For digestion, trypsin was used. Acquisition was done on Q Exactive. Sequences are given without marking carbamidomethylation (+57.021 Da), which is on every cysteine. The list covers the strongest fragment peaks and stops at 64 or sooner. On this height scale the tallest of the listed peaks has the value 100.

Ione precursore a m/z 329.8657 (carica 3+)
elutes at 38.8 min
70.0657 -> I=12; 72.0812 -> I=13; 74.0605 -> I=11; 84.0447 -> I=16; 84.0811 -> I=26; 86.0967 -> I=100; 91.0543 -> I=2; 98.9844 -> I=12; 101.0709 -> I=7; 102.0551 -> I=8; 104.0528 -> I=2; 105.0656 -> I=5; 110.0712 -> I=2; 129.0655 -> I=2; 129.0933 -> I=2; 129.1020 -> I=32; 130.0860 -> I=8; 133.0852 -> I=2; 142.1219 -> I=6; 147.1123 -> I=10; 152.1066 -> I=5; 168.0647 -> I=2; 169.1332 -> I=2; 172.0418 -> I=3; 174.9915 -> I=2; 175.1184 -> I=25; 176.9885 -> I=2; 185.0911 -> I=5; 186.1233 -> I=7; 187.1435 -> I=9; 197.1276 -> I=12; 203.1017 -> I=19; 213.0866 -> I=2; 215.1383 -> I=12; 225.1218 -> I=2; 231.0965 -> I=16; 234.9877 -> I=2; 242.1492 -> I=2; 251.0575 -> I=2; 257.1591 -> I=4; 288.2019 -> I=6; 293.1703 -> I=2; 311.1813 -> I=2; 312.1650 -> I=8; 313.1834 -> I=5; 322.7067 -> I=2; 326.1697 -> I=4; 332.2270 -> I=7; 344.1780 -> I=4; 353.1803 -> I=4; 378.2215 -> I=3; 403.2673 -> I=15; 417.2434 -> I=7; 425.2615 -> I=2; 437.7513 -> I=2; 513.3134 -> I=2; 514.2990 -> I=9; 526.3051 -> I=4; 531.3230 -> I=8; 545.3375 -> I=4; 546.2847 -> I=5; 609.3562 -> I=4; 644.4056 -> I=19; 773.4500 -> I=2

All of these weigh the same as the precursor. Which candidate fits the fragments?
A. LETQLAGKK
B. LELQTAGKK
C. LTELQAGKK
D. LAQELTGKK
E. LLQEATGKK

(C)
The matched b and y ions number 8 for A, 5 for B, 11 for C, 5 for D and 4 for E.

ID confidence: secure
Matched peaks: 147.1123 is y1; 74.0605 is y1²⁺; 332.2270 is y3; 403.2673 is y4; 531.3230 is y5; 644.4056 is y6; 322.7067 is y6²⁺; 773.4500 is y7; 437.7513 is y8²⁺; 215.1383 is b2; 344.1780 is b3; 129.1020 is y1-H2O; 130.0860 is y1-NH3; 514.2990 is y5-NH3; 378.2215 is y7-H2O²⁺; 197.1276 is b2-H2O; 326.1697 is b3-H2O; 187.1435 is a2; 129.0655 is internal AG; 186.1233 is internal GK; 203.1017 is internal TE-CO; 213.0866 is internal TE-H2O; 231.0965 is internal TE; 242.1492 is internal LQ; 257.1591 is internal AGK; 313.1834 is internal LQA; 84.0447 is imm(E-H2O); 84.0811 is imm(K-NH3); 86.0967 is imm(L/I); 101.0709 is imm(Q); 102.0551 is imm(E)